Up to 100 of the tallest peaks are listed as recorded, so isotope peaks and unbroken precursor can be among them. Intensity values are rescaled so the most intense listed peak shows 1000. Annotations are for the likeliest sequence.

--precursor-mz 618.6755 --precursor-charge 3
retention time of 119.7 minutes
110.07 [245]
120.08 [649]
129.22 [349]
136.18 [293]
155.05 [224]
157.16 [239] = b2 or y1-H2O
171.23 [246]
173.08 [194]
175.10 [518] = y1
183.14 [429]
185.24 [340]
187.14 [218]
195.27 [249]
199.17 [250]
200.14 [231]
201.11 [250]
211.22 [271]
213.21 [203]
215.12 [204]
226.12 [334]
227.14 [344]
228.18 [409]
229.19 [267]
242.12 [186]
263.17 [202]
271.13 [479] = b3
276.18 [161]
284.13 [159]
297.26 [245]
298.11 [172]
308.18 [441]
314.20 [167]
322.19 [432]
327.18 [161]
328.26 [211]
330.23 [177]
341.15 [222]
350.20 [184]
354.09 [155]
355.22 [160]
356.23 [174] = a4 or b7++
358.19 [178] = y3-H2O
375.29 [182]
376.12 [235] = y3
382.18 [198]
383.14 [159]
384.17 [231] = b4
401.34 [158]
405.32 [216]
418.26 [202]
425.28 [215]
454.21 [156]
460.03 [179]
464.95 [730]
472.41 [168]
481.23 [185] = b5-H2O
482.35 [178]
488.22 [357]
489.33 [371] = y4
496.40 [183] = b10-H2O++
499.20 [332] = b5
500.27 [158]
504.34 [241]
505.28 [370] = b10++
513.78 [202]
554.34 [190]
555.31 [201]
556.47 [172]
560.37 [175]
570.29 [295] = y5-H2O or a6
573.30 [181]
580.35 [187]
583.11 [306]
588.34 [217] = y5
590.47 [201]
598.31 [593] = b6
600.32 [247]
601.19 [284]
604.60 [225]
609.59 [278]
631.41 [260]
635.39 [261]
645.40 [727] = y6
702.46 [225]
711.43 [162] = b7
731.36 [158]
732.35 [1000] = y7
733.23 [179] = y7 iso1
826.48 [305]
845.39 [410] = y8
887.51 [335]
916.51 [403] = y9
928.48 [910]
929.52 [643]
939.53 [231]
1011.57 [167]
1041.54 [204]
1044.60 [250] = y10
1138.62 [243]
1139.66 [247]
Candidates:
  (+42.01)-GGNIDVLVQALSGVLNSR 80%

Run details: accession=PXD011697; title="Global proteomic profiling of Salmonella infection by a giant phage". The sample was sourced from Salmonella phage SPN3US. Recorded for this sample: material: cells; medium: M9CA medium with glucose. The digest was prepared with trypsin. The instrument in this experiment was Orbitrap Fusion Lumos. Fragment tolerance: 0.5 m/z.